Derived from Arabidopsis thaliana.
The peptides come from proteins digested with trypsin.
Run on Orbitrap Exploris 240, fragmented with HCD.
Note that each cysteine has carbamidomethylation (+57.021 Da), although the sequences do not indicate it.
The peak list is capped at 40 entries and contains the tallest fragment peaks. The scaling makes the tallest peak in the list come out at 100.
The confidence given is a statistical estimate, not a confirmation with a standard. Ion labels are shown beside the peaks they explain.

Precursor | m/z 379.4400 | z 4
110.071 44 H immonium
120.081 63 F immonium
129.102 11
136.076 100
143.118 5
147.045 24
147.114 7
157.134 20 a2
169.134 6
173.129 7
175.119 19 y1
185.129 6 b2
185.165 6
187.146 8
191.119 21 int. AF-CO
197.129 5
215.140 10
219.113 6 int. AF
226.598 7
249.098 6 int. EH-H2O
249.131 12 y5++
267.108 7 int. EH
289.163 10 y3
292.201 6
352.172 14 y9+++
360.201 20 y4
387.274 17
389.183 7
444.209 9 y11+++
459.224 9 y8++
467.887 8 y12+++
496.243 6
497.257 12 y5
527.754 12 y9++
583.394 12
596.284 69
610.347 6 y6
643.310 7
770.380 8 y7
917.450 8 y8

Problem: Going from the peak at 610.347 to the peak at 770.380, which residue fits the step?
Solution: Gap of 160.033 observed, consistent with residue mass 160.031 for cysteine (C) with carbamidomethylation.

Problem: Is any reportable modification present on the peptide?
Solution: No, none.

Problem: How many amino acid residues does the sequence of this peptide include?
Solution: It has 13 residues.

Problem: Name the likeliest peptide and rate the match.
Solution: LAFEHFCIHAGGR, secure

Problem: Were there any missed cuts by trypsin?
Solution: Missed sites: 0.

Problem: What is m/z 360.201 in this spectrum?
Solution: For m/z 360.201, the assignment is y4: the last 4 residues (AGGR), charge 1+.

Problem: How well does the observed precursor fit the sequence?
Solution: Using the theoretical m/z of 379.4385, one obtains an error of +4.0 ppm.